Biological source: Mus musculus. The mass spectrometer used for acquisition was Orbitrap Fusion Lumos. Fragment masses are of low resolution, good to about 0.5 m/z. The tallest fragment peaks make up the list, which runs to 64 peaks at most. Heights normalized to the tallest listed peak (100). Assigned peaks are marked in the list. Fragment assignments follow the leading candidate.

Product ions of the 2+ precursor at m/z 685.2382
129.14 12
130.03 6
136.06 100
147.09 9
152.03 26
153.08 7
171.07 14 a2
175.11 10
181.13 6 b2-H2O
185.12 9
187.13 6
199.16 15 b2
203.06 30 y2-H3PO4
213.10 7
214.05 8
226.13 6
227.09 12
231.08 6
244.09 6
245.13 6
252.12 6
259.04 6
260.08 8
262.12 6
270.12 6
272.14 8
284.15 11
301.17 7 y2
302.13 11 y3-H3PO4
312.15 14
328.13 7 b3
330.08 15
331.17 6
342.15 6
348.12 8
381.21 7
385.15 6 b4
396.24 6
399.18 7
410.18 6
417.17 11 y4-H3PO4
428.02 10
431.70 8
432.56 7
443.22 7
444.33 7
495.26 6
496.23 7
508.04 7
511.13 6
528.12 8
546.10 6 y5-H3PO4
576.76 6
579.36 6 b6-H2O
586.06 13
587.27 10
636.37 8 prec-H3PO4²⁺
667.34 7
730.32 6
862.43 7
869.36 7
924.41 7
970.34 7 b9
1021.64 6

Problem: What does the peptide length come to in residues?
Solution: 12 residues long.

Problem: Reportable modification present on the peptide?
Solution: Yes. What should be reported: phosphorylation on S11.

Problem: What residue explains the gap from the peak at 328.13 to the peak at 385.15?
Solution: Subtraction gives 57.02, which matches the residue mass of glycine (G) (57.02).

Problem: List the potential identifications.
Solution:
1. TPEGPDEEDVS(ph)D (99%)

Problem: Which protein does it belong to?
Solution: FYVE, RhoGEF and PH domain-containing protein 2 (Fgd2, Q8BY35), residues 644 to 655.

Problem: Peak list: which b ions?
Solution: b2, b3, b4 and b9.

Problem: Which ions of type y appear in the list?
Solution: y2.